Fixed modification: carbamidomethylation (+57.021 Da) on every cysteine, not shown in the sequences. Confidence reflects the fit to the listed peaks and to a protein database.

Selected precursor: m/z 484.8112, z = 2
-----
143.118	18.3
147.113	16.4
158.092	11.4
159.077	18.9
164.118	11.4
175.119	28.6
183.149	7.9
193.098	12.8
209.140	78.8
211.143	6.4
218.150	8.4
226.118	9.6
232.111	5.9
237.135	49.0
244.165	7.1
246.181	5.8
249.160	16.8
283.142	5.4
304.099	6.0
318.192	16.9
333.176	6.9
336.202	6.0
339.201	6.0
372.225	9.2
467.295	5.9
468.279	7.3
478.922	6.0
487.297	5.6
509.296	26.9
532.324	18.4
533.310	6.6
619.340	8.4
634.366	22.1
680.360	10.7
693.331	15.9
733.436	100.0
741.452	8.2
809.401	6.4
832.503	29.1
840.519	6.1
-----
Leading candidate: KVDAPIVVK - 0.90
Calculated monoisotopic mass: 967.6066 Da
Error: +1.3 ppm
Matched intensity: 7%
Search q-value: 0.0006
Order not fixed by the main ion series: D3-V7
Assigned peaks:
-----
143.118	18.3 none
147.113	16.4 y1
158.092	11.4 none
159.077	18.9 none
164.118	11.4 none
175.119	28.6 none
183.149	7.9 none
193.098	12.8 none
209.140	78.8 none
211.143	6.4 b2-NH3
218.150	8.4 none
226.118	9.6 none
232.111	5.9 none
237.135	49.0 none
244.165	7.1 none
246.181	5.8 y2
249.160	16.8 none
283.142	5.4 none
304.099	6.0 none
318.192	16.9 none
333.176	6.9 none
336.202	6.0 none
339.201	6.0 none
372.225	9.2 none
467.295	5.9 none
468.279	7.3 none
478.922	6.0 none
487.297	5.6 none
509.296	26.9 none
532.324	18.4 none
533.310	6.6 none
619.340	8.4 none
634.366	22.1 none
680.360	10.7 none
693.331	15.9 none
733.436	100.0 none
741.452	8.2 y7
809.401	6.4 none
832.503	29.1 none
840.519	6.1 y8
-----
Looks chimeric with: HVVFIAQR/2 at m/z 485.29, with y1 175.119, b2 237.135, b3 336.202, y4 487.297, y5 634.366, y6 733.436, y7 832.503

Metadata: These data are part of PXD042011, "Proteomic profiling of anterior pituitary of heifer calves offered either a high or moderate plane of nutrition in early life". Material from Bos taurus was analysed. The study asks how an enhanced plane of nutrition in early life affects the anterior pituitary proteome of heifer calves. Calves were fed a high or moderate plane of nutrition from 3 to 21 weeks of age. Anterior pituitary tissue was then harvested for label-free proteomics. Recorded for this sample: material: anterior pituitary; treatment: high plane of nutrition; time: 21 weeks of age. Proteins were subjected to digestion with trypsin. Setup: Q Exactive HF, HCD.